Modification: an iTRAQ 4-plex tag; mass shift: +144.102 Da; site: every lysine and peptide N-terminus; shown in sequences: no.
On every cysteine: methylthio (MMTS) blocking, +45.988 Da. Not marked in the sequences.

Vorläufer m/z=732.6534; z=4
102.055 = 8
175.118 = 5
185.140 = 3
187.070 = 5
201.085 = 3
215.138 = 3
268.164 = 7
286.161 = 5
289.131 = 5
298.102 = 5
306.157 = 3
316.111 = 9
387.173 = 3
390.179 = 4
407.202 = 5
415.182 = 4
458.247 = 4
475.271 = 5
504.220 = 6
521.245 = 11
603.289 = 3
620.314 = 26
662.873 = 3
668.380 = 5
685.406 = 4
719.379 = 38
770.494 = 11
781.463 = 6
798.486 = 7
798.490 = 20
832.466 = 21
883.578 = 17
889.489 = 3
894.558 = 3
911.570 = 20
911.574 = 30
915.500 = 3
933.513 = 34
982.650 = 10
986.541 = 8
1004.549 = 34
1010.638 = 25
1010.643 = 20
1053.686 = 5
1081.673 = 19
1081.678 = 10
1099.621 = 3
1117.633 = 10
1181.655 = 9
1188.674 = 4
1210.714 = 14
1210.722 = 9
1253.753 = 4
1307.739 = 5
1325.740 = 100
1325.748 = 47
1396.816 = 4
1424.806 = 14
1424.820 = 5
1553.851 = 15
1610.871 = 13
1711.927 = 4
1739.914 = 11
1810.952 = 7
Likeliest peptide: SSRPLLIVAEDVEGEALATLVVNTMR
Chance of being right: 0.99
Other candidates: -
Modified residues: only the fixed ones
Molecular formula: C124[13C]3H219N34[15N]O41S
Precursor mass error: -2.5 ppm
Intensity explained: 69%
Organism: Acidithiobacillus ferrooxidans
Residues whose order the peaks leave open: S1-R3, P4-L5
What each peak is: 1325.748 -> b11, 719.379 -> y6, 933.513 -> y8, 1004.549 -> y9, 911.574 -> b7, 620.314 -> y5, 832.466 -> y7, 1010.643 -> b8, 798.490 -> b6, 883.578 -> a7, 1553.851 -> b13, 1610.871 -> b14, 521.245 -> y4, 770.494 -> a6, 1739.914 -> b15, 1117.633 -> y10, 1081.678 -> b9, 982.650 -> a8, 316.111 -> int. AED, 1210.722 -> b10, 986.541 -> y9-H2O, 102.055 -> E immonium, 1810.952 -> b16, 504.220 -> y4-NH3, 781.463 -> b6-NH3, 298.102 -> int. AED-H2O, 1053.686 -> a9, 187.070 -> int. EG, 1424.820 -> b12, 668.380 -> b5-NH3, 175.118 -> y1, 289.131 -> y2-NH3, 1307.739 -> b11-H2O, 407.202 -> y3, 475.271 -> b3, 415.182 -> int. VAED, 685.406 -> b5, 1188.674 -> y11, 1396.816 -> a12, 458.247 -> b3-NH3, 1711.927 -> a15, 390.179 -> y3-NH3, 306.157 -> y2, 201.085 -> int. AE, 603.289 -> y5-NH3, 1099.621 -> y10-H2O, 915.500 -> y8-H2O, 215.138 -> int. TL

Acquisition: Sample source (organism): Acidithiobacillus ferrooxidans ATCC 53993. Conditions of this sample: strain: ATCC 53993; material: cells; itraq mix: control (114), adapted to 100 mM CdSO4 (115), 60 min shock in 75 mM CdSO4 (116). Digestion: trypsin. Source instrument: TripleTOF 5600.